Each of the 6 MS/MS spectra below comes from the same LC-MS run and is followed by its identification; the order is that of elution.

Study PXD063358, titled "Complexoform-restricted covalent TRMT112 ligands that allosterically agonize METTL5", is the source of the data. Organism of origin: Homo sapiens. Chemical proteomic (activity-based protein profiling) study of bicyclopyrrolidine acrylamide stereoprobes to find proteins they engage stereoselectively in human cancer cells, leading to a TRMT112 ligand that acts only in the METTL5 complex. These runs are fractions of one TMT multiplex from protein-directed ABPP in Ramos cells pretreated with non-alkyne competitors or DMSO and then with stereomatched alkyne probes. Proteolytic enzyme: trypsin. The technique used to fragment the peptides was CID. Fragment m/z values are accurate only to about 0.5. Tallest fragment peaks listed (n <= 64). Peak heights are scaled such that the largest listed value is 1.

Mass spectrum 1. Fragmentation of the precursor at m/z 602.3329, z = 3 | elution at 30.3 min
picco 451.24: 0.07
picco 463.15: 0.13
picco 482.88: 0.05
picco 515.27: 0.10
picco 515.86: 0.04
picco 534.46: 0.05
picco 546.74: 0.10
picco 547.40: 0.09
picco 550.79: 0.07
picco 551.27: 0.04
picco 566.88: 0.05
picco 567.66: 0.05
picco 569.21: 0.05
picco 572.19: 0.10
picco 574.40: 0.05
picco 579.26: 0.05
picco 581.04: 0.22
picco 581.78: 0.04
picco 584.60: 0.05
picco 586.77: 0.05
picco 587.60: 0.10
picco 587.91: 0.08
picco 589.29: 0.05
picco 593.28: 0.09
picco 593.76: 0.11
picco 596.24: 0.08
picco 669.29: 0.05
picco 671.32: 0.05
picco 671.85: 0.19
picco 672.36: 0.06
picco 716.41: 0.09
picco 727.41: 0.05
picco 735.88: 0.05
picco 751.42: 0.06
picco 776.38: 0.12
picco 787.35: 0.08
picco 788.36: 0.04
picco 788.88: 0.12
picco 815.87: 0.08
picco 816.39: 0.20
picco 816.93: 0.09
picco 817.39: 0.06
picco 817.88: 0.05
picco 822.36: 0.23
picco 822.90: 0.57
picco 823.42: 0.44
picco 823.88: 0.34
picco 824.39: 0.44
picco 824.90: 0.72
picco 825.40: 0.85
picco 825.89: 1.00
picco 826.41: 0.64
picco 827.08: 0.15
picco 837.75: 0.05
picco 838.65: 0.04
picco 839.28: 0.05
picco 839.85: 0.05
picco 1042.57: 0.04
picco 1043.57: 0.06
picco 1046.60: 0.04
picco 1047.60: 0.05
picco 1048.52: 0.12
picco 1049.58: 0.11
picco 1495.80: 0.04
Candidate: (tmtpro)-YK(tmtpro)EALEQC(cam)R
Chance of being right: 90%
Modifications: a TMTpro tag on the N-terminus, a TMTpro tag on K2 and carbamidomethylation on C8 | Formula: C66[13C]14H131N17[15N]4O23S | Species: Homo sapiens
Fragment assignments:
picco 451.24: 0.07 [n/a]
picco 463.15: 0.13 [y3]
picco 482.88: 0.05 [n/a]
picco 515.27: 0.10 [b3 2+]
picco 515.86: 0.04 [n/a]
picco 534.46: 0.05 [n/a]
picco 546.74: 0.10 [n/a]
picco 547.40: 0.09 [n/a]
picco 550.79: 0.07 [b4 2+]
picco 551.27: 0.04 [n/a]
picco 566.88: 0.05 [n/a]
picco 567.66: 0.05 [n/a]
picco 569.21: 0.05 [n/a]
picco 572.19: 0.10 [n/a]
picco 574.40: 0.05 [n/a]
picco 579.26: 0.05 [n/a]
picco 581.04: 0.22 [n/a]
picco 581.78: 0.04 [n/a]
picco 584.60: 0.05 [n/a]
picco 586.77: 0.05 [n/a]
picco 587.60: 0.10 [n/a]
picco 587.91: 0.08 [n/a]
picco 589.29: 0.05 [n/a]
picco 593.28: 0.09 [n/a]
picco 593.76: 0.11 [n/a]
picco 596.24: 0.08 [n/a]
picco 669.29: 0.05 [y8 2+]
picco 671.32: 0.05 [n/a]
picco 671.85: 0.19 [b6 2+]
picco 672.36: 0.06 [n/a]
picco 716.41: 0.09 [n/a]
picco 727.41: 0.05 [n/a]
picco 735.88: 0.05 [b7 2+]
picco 751.42: 0.06 [n/a]
picco 776.38: 0.12 [y6]
picco 787.35: 0.08 [n/a]
picco 788.36: 0.04 [n/a]
picco 788.88: 0.12 [n/a]
picco 815.87: 0.08 [n/a]
picco 816.39: 0.20 [b8 2+]
picco 816.93: 0.09 [n/a]
picco 817.39: 0.06 [n/a]
picco 817.88: 0.05 [n/a]
picco 822.36: 0.23 [n/a]
picco 822.90: 0.57 [n/a]
picco 823.42: 0.44 [n/a]
picco 823.88: 0.34 [n/a]
picco 824.39: 0.44 [n/a]
picco 824.90: 0.72 [n/a]
picco 825.40: 0.85 [n/a]
picco 825.89: 1.00 [n/a]
picco 826.41: 0.64 [n/a]
picco 827.08: 0.15 [n/a]
picco 837.75: 0.05 [n/a]
picco 838.65: 0.04 [n/a]
picco 839.28: 0.05 [n/a]
picco 839.85: 0.05 [n/a]
picco 1042.57: 0.04 [n/a]
picco 1043.57: 0.06 [n/a]
picco 1046.60: 0.04 [n/a]
picco 1047.60: 0.05 [n/a]
picco 1048.52: 0.12 [n/a]
picco 1049.58: 0.11 [n/a]
picco 1495.80: 0.04 [n/a]

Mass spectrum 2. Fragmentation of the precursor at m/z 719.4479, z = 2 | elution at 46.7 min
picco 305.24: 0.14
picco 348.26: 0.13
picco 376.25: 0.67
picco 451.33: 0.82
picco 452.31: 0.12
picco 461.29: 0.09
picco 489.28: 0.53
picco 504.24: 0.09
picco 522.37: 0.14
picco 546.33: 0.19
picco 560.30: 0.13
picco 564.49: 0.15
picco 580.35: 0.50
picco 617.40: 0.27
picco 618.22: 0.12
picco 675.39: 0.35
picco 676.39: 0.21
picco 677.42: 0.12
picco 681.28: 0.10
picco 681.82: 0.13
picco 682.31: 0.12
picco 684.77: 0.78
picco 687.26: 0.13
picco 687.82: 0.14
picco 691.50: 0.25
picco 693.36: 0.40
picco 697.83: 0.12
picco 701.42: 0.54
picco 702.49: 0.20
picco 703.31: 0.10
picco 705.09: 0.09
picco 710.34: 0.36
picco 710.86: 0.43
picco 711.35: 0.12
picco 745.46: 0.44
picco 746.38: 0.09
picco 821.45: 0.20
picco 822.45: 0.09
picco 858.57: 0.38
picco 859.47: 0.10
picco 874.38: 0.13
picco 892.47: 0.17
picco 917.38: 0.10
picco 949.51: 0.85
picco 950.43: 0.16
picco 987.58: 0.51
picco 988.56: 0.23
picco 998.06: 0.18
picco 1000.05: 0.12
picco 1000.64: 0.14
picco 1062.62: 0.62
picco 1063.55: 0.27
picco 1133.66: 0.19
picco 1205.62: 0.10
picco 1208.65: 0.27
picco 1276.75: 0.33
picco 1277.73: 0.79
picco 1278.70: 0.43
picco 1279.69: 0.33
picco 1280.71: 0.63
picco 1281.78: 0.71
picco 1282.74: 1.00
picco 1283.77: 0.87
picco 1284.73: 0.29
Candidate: (tmtpro)-ALGAQIEK(tmtpro)
Chance of being right: 98%
Modifications: a TMTpro tag on the N-terminus and a TMTpro tag on K8 | Formula: C52[13C]14H114N12[15N]4O18 | Species: Homo sapiens
Fragment assignments:
picco 305.24: 0.14 [n/a]
picco 348.26: 0.13 [a1]
picco 376.25: 0.67 [b1]
picco 451.33: 0.82 [y1]
picco 452.31: 0.12 [y1 M+1]
picco 461.29: 0.09 [a2]
picco 489.28: 0.53 [b2]
picco 504.24: 0.09 [n/a]
picco 522.37: 0.14 [n/a]
picco 546.33: 0.19 [b3]
picco 560.30: 0.13 [n/a]
picco 564.49: 0.15 [n/a]
picco 580.35: 0.50 [y2]
picco 617.40: 0.27 [b4]
picco 618.22: 0.12 [b4 M+1]
picco 675.39: 0.35 [n/a]
picco 676.39: 0.21 [n/a]
picco 677.42: 0.12 [n/a]
picco 681.28: 0.10 [n/a]
picco 681.82: 0.13 [n/a]
picco 682.31: 0.12 [n/a]
picco 684.77: 0.78 [n/a]
picco 687.26: 0.13 [n/a]
picco 687.82: 0.14 [n/a]
picco 691.50: 0.25 [n/a]
picco 693.36: 0.40 [y3]
picco 697.83: 0.12 [n/a]
picco 701.42: 0.54 [n/a]
picco 702.49: 0.20 [n/a]
picco 703.31: 0.10 [n/a]
picco 705.09: 0.09 [n/a]
picco 710.34: 0.36 [p-H2O 2+]
picco 710.86: 0.43 [n/a]
picco 711.35: 0.12 [n/a]
picco 745.46: 0.44 [b5]
picco 746.38: 0.09 [b5 M+1]
picco 821.45: 0.20 [y4]
picco 822.45: 0.09 [y4 M+1]
picco 858.57: 0.38 [b6]
picco 859.47: 0.10 [b6 M+1]
picco 874.38: 0.13 [n/a]
picco 892.47: 0.17 [y5]
picco 917.38: 0.10 [n/a]
picco 949.51: 0.85 [y6]
picco 950.43: 0.16 [y6 M+1]
picco 987.58: 0.51 [b7]
picco 988.56: 0.23 [b7 M+1]
picco 998.06: 0.18 [n/a]
picco 1000.05: 0.12 [n/a]
picco 1000.64: 0.14 [n/a]
picco 1062.62: 0.62 [y7]
picco 1063.55: 0.27 [y7 M+1]
picco 1133.66: 0.19 [n/a]
picco 1205.62: 0.10 [n/a]
picco 1208.65: 0.27 [n/a]
picco 1276.75: 0.33 [n/a]
picco 1277.73: 0.79 [n/a]
picco 1278.70: 0.43 [n/a]
picco 1279.69: 0.33 [n/a]
picco 1280.71: 0.63 [n/a]
picco 1281.78: 0.71 [n/a]
picco 1282.74: 1.00 [n/a]
picco 1283.77: 0.87 [n/a]
picco 1284.73: 0.29 [n/a]

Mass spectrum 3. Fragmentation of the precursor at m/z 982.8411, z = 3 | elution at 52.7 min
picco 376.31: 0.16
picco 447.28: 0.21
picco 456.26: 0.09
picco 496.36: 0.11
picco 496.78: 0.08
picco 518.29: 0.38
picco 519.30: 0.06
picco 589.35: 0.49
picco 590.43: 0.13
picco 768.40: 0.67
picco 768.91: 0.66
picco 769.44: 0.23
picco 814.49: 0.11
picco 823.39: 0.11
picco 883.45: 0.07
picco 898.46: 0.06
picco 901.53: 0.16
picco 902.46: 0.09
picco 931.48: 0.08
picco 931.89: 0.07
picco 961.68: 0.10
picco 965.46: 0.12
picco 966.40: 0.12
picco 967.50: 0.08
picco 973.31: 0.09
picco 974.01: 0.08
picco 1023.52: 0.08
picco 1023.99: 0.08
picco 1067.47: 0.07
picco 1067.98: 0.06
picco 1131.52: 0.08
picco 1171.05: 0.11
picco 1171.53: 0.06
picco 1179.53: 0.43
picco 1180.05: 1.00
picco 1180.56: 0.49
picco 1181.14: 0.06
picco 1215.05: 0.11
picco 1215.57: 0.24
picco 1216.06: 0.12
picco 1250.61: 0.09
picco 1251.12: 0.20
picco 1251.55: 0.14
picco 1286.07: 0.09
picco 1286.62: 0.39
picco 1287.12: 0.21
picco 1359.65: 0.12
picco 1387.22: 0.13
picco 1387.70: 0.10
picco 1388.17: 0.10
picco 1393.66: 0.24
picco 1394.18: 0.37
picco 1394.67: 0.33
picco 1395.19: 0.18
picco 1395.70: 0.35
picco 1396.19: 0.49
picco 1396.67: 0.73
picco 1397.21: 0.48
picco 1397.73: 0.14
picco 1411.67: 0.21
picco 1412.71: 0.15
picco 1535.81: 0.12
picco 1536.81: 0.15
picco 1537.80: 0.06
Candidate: (tmtpro)-AAAAPGASPSPGGDAAWSEAGPGPRPLAR
Chance of being right: 90%
Modifications: a TMTpro tag on the N-terminus | Formula: C122[13C]7H201N37[15N]2O40 | Species: Homo sapiens
Fragment assignments:
picco 376.31: 0.16 [b1]
picco 447.28: 0.21 [b2]
picco 456.26: 0.09 [y4]
picco 496.36: 0.11 [y10 2+]
picco 496.78: 0.08 [n/a]
picco 518.29: 0.38 [b3]
picco 519.30: 0.06 [b3 M+1]
picco 589.35: 0.49 [b4]
picco 590.43: 0.13 [b4 M+1]
picco 768.40: 0.67 [y15 2+]
picco 768.91: 0.66 [n/a]
picco 769.44: 0.23 [n/a]
picco 814.49: 0.11 [b7]
picco 823.39: 0.11 [n/a]
picco 883.45: 0.07 [n/a]
picco 898.46: 0.06 [n/a]
picco 901.53: 0.16 [b8]
picco 902.46: 0.09 [b8 M+1]
picco 931.48: 0.08 [y19 2+]
picco 931.89: 0.07 [n/a]
picco 961.68: 0.10 [n/a]
picco 965.46: 0.12 [n/a]
picco 966.40: 0.12 [n/a]
picco 967.50: 0.08 [n/a]
picco 973.31: 0.09 [n/a]
picco 974.01: 0.08 [n/a]
picco 1023.52: 0.08 [y21 2+]
picco 1023.99: 0.08 [n/a]
picco 1067.47: 0.07 [n/a]
picco 1067.98: 0.06 [n/a]
picco 1131.52: 0.08 [y24 2+]
picco 1171.05: 0.11 [y25-NH3 2+ or y25-H2O 2+]
picco 1171.53: 0.06 [n/a]
picco 1179.53: 0.43 [n/a]
picco 1180.05: 1.00 [y25 2+]
picco 1180.56: 0.49 [n/a]
picco 1181.14: 0.06 [n/a]
picco 1215.05: 0.11 [n/a]
picco 1215.57: 0.24 [y26 2+]
picco 1216.06: 0.12 [n/a]
picco 1250.61: 0.09 [n/a]
picco 1251.12: 0.20 [y27 2+]
picco 1251.55: 0.14 [n/a]
picco 1286.07: 0.09 [n/a]
picco 1286.62: 0.39 [y28 2+]
picco 1287.12: 0.21 [n/a]
picco 1359.65: 0.12 [n/a]
picco 1387.22: 0.13 [n/a]
picco 1387.70: 0.10 [n/a]
picco 1388.17: 0.10 [n/a]
picco 1393.66: 0.24 [y13 or b14-H2O]
picco 1394.18: 0.37 [n/a]
picco 1394.67: 0.33 [n/a]
picco 1395.19: 0.18 [n/a]
picco 1395.70: 0.35 [n/a]
picco 1396.19: 0.49 [n/a]
picco 1396.67: 0.73 [n/a]
picco 1397.21: 0.48 [n/a]
picco 1397.73: 0.14 [n/a]
picco 1411.67: 0.21 [b14]
picco 1412.71: 0.15 [b14 M+1]
picco 1535.81: 0.12 [y15]
picco 1536.81: 0.15 [n/a]
picco 1537.80: 0.06 [n/a]

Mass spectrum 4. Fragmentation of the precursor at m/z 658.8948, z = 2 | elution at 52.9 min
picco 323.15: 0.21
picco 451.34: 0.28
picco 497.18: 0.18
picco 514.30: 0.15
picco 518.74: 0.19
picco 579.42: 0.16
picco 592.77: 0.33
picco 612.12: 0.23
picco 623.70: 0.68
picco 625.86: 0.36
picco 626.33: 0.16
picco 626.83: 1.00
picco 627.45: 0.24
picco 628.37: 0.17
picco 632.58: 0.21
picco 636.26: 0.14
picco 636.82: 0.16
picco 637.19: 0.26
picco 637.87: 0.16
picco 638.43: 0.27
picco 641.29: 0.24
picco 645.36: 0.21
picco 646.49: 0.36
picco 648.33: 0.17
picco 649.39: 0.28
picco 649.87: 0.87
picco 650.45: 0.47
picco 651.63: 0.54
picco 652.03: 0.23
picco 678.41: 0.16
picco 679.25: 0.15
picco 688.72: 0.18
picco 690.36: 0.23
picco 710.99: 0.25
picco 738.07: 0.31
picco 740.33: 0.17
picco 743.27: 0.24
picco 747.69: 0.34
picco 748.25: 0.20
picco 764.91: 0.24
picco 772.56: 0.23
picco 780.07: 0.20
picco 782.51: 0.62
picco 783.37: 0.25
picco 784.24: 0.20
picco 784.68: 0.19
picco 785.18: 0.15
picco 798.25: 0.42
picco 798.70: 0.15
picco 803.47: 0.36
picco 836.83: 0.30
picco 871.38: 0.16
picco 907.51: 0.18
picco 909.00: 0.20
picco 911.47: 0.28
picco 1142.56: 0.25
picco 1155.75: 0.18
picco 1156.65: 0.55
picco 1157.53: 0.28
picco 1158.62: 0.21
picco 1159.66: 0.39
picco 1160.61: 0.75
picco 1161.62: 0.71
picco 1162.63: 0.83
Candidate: (tmtpro)-TAVNLPLER
Chance of being right: 90%
Modifications: a TMTpro tag on the N-terminus | Formula: C52[13C]7H102N14[15N]2O17 | Species: Homo sapiens
Fragment assignments:
picco 323.15: 0.21 [n/a]
picco 451.34: 0.28 [n/a]
picco 497.18: 0.18 [n/a]
picco 514.30: 0.15 [y4]
picco 518.74: 0.19 [n/a]
picco 579.42: 0.16 [n/a]
picco 592.77: 0.33 [n/a]
picco 612.12: 0.23 [n/a]
picco 623.70: 0.68 [n/a]
picco 625.86: 0.36 [n/a]
picco 626.33: 0.16 [n/a]
picco 626.83: 1.00 [n/a]
picco 627.45: 0.24 [y5]
picco 628.37: 0.17 [n/a]
picco 632.58: 0.21 [n/a]
picco 636.26: 0.14 [n/a]
picco 636.82: 0.16 [n/a]
picco 637.19: 0.26 [n/a]
picco 637.87: 0.16 [n/a]
picco 638.43: 0.27 [n/a]
picco 641.29: 0.24 [n/a]
picco 645.36: 0.21 [n/a]
picco 646.49: 0.36 [n/a]
picco 648.33: 0.17 [n/a]
picco 649.39: 0.28 [n/a]
picco 649.87: 0.87 [p-H2O 2+]
picco 650.45: 0.47 [n/a]
picco 651.63: 0.54 [n/a]
picco 652.03: 0.23 [n/a]
picco 678.41: 0.16 [n/a]
picco 679.25: 0.15 [n/a]
picco 688.72: 0.18 [n/a]
picco 690.36: 0.23 [b4]
picco 710.99: 0.25 [n/a]
picco 738.07: 0.31 [n/a]
picco 740.33: 0.17 [n/a]
picco 743.27: 0.24 [n/a]
picco 747.69: 0.34 [n/a]
picco 748.25: 0.20 [n/a]
picco 764.91: 0.24 [n/a]
picco 772.56: 0.23 [n/a]
picco 780.07: 0.20 [n/a]
picco 782.51: 0.62 [n/a]
picco 783.37: 0.25 [n/a]
picco 784.24: 0.20 [n/a]
picco 784.68: 0.19 [n/a]
picco 785.18: 0.15 [n/a]
picco 798.25: 0.42 [n/a]
picco 798.70: 0.15 [n/a]
picco 803.47: 0.36 [b5]
picco 836.83: 0.30 [n/a]
picco 871.38: 0.16 [n/a]
picco 907.51: 0.18 [n/a]
picco 909.00: 0.20 [n/a]
picco 911.47: 0.28 [y8]
picco 1142.56: 0.25 [b8]
picco 1155.75: 0.18 [n/a]
picco 1156.65: 0.55 [n/a]
picco 1157.53: 0.28 [n/a]
picco 1158.62: 0.21 [n/a]
picco 1159.66: 0.39 [n/a]
picco 1160.61: 0.75 [n/a]
picco 1161.62: 0.71 [n/a]
picco 1162.63: 0.83 [n/a]

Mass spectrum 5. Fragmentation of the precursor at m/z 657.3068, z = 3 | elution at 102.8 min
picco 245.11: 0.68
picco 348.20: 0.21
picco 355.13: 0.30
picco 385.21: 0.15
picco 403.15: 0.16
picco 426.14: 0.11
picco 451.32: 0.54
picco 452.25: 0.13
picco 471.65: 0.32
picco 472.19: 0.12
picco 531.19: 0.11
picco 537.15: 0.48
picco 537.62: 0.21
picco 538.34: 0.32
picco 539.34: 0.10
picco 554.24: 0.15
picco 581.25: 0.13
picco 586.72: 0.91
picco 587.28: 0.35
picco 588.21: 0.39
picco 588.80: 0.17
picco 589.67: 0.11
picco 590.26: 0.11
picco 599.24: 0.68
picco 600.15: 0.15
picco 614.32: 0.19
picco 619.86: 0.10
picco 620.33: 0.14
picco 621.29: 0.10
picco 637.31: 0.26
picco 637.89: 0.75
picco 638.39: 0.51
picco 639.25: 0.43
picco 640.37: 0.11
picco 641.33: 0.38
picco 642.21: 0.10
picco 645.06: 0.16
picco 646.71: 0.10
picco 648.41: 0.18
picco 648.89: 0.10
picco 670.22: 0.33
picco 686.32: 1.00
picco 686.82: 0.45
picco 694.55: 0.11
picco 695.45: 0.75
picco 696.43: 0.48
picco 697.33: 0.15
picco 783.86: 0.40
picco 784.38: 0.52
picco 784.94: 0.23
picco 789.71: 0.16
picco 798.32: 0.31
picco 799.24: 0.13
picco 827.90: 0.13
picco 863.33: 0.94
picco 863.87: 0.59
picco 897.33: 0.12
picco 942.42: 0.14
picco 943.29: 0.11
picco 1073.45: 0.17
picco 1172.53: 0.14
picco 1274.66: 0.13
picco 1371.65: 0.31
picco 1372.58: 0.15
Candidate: (tmtpro)-GC(cam)YWAMVQAPADAPE
Chance of being right: 90%
Modifications: a TMTpro tag on the N-terminus and carbamidomethylation on C2 | Formula: C81[13C]7H129N19[15N]2O26S2 | Species: Homo sapiens
Fragment assignments:
picco 245.11: 0.68 [y2]
picco 348.20: 0.21 [n/a]
picco 355.13: 0.30 [n/a]
picco 385.21: 0.15 [n/a]
picco 403.15: 0.16 [n/a]
picco 426.14: 0.11 [n/a]
picco 451.32: 0.54 [n/a]
picco 452.25: 0.13 [n/a]
picco 471.65: 0.32 [n/a]
picco 472.19: 0.12 [n/a]
picco 531.19: 0.11 [n/a]
picco 537.15: 0.48 [n/a]
picco 537.62: 0.21 [n/a]
picco 538.34: 0.32 [n/a]
picco 539.34: 0.10 [n/a]
picco 554.24: 0.15 [n/a]
picco 581.25: 0.13 [y6-H2O]
picco 586.72: 0.91 [b7 2+]
picco 587.28: 0.35 [n/a]
picco 588.21: 0.39 [n/a]
picco 588.80: 0.17 [n/a]
picco 589.67: 0.11 [n/a]
picco 590.26: 0.11 [n/a]
picco 599.24: 0.68 [y6]
picco 600.15: 0.15 [y6 M+1]
picco 614.32: 0.19 [n/a]
picco 619.86: 0.10 [n/a]
picco 620.33: 0.14 [n/a]
picco 621.29: 0.10 [n/a]
picco 637.31: 0.26 [n/a]
picco 637.89: 0.75 [n/a]
picco 638.39: 0.51 [n/a]
picco 639.25: 0.43 [n/a]
picco 640.37: 0.11 [n/a]
picco 641.33: 0.38 [n/a]
picco 642.21: 0.10 [n/a]
picco 645.06: 0.16 [n/a]
picco 646.71: 0.10 [n/a]
picco 648.41: 0.18 [n/a]
picco 648.89: 0.10 [n/a]
picco 670.22: 0.33 [y7]
picco 686.32: 1.00 [b9 2+]
picco 686.82: 0.45 [n/a]
picco 694.55: 0.11 [n/a]
picco 695.45: 0.75 [n/a]
picco 696.43: 0.48 [n/a]
picco 697.33: 0.15 [n/a]
picco 783.86: 0.40 [n/a]
picco 784.38: 0.52 [n/a]
picco 784.94: 0.23 [n/a]
picco 789.71: 0.16 [n/a]
picco 798.32: 0.31 [y8]
picco 799.24: 0.13 [y8 M+1]
picco 827.90: 0.13 [b12 2+]
picco 863.33: 0.94 [b13 2+]
picco 863.87: 0.59 [n/a]
picco 897.33: 0.12 [y9]
picco 942.42: 0.14 [b5]
picco 943.29: 0.11 [b5 M+1]
picco 1073.45: 0.17 [b6]
picco 1172.53: 0.14 [b7]
picco 1274.66: 0.13 [n/a]
picco 1371.65: 0.31 [b9]
picco 1372.58: 0.15 [b9 M+1]

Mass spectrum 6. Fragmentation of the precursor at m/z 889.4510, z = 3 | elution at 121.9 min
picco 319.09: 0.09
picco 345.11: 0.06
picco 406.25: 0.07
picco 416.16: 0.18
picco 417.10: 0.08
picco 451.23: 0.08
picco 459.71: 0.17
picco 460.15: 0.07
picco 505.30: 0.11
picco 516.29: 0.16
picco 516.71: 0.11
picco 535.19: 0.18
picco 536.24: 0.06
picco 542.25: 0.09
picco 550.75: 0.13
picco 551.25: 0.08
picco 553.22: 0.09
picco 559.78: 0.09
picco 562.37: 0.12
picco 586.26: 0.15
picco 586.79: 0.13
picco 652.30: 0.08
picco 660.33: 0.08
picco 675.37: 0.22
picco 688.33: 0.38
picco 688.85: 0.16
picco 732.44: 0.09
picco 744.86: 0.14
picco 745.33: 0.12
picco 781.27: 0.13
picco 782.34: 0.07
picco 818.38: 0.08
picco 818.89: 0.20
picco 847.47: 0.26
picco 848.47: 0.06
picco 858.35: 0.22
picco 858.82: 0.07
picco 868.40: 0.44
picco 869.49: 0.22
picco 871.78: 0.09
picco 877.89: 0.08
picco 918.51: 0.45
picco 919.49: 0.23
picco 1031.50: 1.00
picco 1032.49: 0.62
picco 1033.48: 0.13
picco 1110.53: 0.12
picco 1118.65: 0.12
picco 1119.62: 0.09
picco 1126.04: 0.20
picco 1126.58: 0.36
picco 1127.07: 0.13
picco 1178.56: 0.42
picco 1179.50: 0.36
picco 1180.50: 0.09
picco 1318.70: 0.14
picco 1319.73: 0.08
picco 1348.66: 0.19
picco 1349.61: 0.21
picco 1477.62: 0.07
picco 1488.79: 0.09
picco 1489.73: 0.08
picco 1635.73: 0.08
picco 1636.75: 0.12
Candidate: (tmtpro)-TVGLGDAISAEGLFYSEVHPHY
Chance of being right: 99%
Modifications: a TMTpro tag on the N-terminus | Formula: C116[13C]7H181N27[15N]2O37 | Species: Homo sapiens
Fragment assignments:
picco 319.09: 0.09 [y2]
picco 345.11: 0.06 [n/a]
picco 406.25: 0.07 [b1]
picco 416.16: 0.18 [y3]
picco 417.10: 0.08 [n/a]
picco 451.23: 0.08 [n/a]
picco 459.71: 0.17 [n/a]
picco 460.15: 0.07 [n/a]
picco 505.30: 0.11 [b2]
picco 516.29: 0.16 [y8 2+ or b8 2+]
picco 516.71: 0.11 [n/a]
picco 535.19: 0.18 [y4-H2O]
picco 536.24: 0.06 [y4-H2O M+1]
picco 542.25: 0.09 [n/a]
picco 550.75: 0.13 [n/a]
picco 551.25: 0.08 [n/a]
picco 553.22: 0.09 [y4]
picco 559.78: 0.09 [b9 2+]
picco 562.37: 0.12 [b3]
picco 586.26: 0.15 [n/a]
picco 586.79: 0.13 [n/a]
picco 652.30: 0.08 [y5]
picco 660.33: 0.08 [b11 2+]
picco 675.37: 0.22 [n/a]
picco 688.33: 0.38 [b12 2+]
picco 688.85: 0.16 [n/a]
picco 732.44: 0.09 [b5]
picco 744.86: 0.14 [b13 2+]
picco 745.33: 0.12 [n/a]
picco 781.27: 0.13 [y6]
picco 782.34: 0.07 [y6 M+1]
picco 818.38: 0.08 [y14 2+ or b14 2+]
picco 818.89: 0.20 [n/a]
picco 847.47: 0.26 [b6]
picco 848.47: 0.06 [b6 M+1]
picco 858.35: 0.22 [n/a]
picco 858.82: 0.07 [n/a]
picco 868.40: 0.44 [y7]
picco 869.49: 0.22 [y7 M+1]
picco 871.78: 0.09 [n/a]
picco 877.89: 0.08 [n/a]
picco 918.51: 0.45 [b7]
picco 919.49: 0.23 [b7 M+1]
picco 1031.50: 1.00 [y8 or b8]
picco 1032.49: 0.62 [n/a]
picco 1033.48: 0.13 [n/a]
picco 1110.53: 0.12 [n/a]
picco 1118.65: 0.12 [b9]
picco 1119.62: 0.09 [b9 M+1]
picco 1126.04: 0.20 [b19 2+]
picco 1126.58: 0.36 [n/a]
picco 1127.07: 0.13 [n/a]
picco 1178.56: 0.42 [y9]
picco 1179.50: 0.36 [y9 M+1]
picco 1180.50: 0.09 [n/a]
picco 1318.70: 0.14 [b11]
picco 1319.73: 0.08 [b11 M+1]
picco 1348.66: 0.19 [y11]
picco 1349.61: 0.21 [n/a]
picco 1477.62: 0.07 [y12]
picco 1488.79: 0.09 [b13]
picco 1489.73: 0.08 [b13 M+1]
picco 1635.73: 0.08 [y14]
picco 1636.75: 0.12 [n/a]